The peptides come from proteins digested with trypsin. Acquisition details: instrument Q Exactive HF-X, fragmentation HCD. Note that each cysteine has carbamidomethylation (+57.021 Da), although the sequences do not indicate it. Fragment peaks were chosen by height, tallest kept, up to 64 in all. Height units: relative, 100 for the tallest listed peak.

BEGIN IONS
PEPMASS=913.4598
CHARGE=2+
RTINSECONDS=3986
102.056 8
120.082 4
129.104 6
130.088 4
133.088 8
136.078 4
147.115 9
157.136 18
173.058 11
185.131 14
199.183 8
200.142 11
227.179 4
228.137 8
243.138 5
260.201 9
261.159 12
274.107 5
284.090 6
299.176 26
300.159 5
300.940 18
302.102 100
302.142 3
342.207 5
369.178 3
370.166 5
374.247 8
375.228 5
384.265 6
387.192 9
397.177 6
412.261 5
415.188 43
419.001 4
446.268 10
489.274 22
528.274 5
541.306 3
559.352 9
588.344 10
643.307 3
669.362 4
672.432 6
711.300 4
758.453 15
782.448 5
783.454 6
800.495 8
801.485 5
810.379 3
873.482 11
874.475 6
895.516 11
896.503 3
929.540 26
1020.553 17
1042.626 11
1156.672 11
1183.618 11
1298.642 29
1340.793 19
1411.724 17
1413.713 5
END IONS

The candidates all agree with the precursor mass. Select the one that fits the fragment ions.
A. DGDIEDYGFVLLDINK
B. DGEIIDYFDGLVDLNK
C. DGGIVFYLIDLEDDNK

Select B (DGEIIDYFDGLVDLNK). Matched ions (b and y): 5 for A, 15 for B and 3 for C.

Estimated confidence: very strong
Annotated peaks:
imm. E 102.056
imm. F 120.082
y1-H2O 129.104
y1-NH3 130.088
imm. Y 136.078
y1 147.115
b2 173.058
int(II-CO) 199.183
int(LN-CO) 200.142
int(II) 227.179
int(LN) 228.137
int(EI) 243.138
y2 261.159
a3 274.107
b3-H2O 284.090
int(GEI) 300.159
b3 302.102
int(IID) 342.207
y3 374.247
a4 387.192
b4-H2O 397.177
b4 415.188
y4 489.274
b5 528.274
y5 588.344
b6 643.307
y7 758.453
y8 873.482
y9 1020.553
y10 1183.618
y11 1298.642
y12 1411.724